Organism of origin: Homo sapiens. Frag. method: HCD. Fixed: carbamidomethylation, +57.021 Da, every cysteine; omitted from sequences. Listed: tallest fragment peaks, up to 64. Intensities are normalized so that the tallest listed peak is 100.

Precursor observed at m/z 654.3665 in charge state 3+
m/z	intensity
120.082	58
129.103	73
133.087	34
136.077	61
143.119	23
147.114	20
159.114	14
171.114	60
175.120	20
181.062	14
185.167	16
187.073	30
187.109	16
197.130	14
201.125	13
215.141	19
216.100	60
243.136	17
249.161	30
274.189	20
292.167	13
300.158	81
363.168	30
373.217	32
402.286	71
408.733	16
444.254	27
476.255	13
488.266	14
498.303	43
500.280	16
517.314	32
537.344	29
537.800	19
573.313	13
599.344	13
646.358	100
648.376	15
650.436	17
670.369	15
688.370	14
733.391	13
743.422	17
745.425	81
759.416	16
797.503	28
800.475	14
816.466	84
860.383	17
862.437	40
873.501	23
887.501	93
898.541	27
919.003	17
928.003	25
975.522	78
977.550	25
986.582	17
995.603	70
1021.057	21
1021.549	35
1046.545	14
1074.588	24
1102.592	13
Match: SQFLKEELVAAVEDVRK
Probability: 99%
Mods: none
Precursor mass error: +7.5 ppm
Explained intensity: 61%
Bonds covered: 13 of 16
Protein: Catenin alpha-1 (CTNNA1, P35221)
Protein's organism: Homo sapiens
Residues the ladder does not order: S1-Q2, K5-E6, V15-R16
Assignments: y5 646.358, y8 887.501, y7 816.466, y6 745.425, internal-AVE 300.158, b8 975.522, y1-H2O 129.103, y3 402.286, b2 216.100, internal-VA 171.114, imm. F 120.082, b7 862.437, y4 517.314, y6²⁺ 373.217, b3 363.168, y8²⁺ 444.254, b9 1074.588, y15²⁺ 873.501, internal-VA-CO 143.119, y1 147.114, b9²⁺ 537.800, internal-EL-CO 215.141, internal-EL 243.136, y13²⁺ 743.422, y7²⁺ 408.733, y12-H2O²⁺ 670.369, b8²⁺ 488.266, b4 476.255, b6 733.391, b10²⁺ 573.313